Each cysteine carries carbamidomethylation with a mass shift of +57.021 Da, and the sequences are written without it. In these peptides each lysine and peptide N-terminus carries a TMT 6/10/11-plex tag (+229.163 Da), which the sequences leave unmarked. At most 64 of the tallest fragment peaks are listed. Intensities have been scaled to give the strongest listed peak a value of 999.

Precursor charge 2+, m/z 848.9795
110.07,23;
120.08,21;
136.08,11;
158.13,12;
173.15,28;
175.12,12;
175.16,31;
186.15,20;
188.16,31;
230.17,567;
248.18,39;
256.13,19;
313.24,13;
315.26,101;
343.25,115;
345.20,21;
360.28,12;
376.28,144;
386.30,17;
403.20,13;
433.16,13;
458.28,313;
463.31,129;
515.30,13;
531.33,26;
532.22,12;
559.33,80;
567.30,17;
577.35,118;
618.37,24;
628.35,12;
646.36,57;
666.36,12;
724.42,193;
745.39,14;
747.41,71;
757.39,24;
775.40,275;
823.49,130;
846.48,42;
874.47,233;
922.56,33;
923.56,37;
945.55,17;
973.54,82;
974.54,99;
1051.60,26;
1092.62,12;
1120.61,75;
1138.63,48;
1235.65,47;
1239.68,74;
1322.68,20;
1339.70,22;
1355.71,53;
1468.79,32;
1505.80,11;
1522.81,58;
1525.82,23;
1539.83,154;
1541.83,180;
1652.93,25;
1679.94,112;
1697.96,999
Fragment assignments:
  376.28 y1
  463.31 y2
  577.35 y3
  724.42 y4
  823.49 y5
  922.56 y6
  1051.60 y7
  1138.63 y8
  1239.68 y9
  343.25 b1
  458.28 b2
  559.33 b3
  646.36 b4
  775.40 b5
  874.47 b6
  973.54 b7
  1120.61 b8
  628.35 b4-H2O
  757.39 b5-H2O
  315.26 a1
  531.33 a3
  618.37 a4
  747.41 a5
  846.48 a6
  945.55 a7
  1092.62 a8
  433.16 int(DTSE)
  120.08 immonium F
  230.17 tag ion
  923.56 y6 iso1
  974.54 b7 iso1
Hits:
1. LDTSEVVFNSK	high
Calculated monoisotopic mass: 1695.9449 Da
Intensity explained: 60%
Bonds covered: 10 of 10
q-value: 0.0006
Source protein: Galectin-7 (LGALS7, P47929)
Residues: 55-65
Species: Homo sapiens
Order not fixed by the main ion series: none

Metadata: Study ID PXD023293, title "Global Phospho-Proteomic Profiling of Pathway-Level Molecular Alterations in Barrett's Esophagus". Derived from Homo sapiens. Conditions of this sample: material: esophageal biopsy; multiplexed: Barrett's esophagus, paired adjacent normal and non-Barrett's control biopsies. Digestion: trypsin. What were the spectra measured on? Q Exactive HF-X. Note that fragments of known charge are reported as if singly charged.